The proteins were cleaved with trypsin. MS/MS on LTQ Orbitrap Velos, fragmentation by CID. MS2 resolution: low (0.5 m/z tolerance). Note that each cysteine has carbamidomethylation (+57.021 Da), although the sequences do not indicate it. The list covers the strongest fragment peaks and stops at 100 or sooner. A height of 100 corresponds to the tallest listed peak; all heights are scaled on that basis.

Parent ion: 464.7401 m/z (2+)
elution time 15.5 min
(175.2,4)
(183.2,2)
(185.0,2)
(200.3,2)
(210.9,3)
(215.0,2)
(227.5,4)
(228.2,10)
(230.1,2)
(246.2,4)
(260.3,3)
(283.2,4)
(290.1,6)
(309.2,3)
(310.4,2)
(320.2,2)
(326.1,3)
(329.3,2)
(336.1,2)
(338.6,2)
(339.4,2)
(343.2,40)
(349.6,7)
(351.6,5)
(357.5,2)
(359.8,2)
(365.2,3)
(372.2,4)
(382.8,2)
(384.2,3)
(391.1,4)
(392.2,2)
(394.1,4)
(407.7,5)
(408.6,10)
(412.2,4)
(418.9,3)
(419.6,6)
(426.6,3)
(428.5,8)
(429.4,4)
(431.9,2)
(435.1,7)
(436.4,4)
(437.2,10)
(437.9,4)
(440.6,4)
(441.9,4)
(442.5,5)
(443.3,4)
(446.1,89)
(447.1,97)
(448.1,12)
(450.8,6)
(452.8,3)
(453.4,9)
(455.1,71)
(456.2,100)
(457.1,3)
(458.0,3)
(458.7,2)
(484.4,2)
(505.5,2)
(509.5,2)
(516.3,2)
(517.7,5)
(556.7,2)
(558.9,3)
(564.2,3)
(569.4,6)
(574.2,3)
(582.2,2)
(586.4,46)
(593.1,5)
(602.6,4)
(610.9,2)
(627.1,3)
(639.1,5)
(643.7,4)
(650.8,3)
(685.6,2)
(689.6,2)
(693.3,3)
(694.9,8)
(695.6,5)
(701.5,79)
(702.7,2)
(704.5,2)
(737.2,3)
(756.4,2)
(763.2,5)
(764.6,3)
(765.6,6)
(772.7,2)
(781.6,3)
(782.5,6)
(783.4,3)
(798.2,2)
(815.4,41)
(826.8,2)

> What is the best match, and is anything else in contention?
INDQDPVK
Estimated probability: 98%

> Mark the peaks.
  701.5 y6
  586.4 y5
  815.4 y7
  343.2 b3 or y3
  228.2 b2
  408.6 y7²⁺
  782.5 b7
  246.2 y2
  783.4 b7 iso1

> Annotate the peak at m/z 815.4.
Peak m/z 815.4 -> y7: the last 7 residues (NDQDPVK), charge 1+.

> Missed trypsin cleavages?
There are none.

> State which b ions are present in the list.
b2 and b7.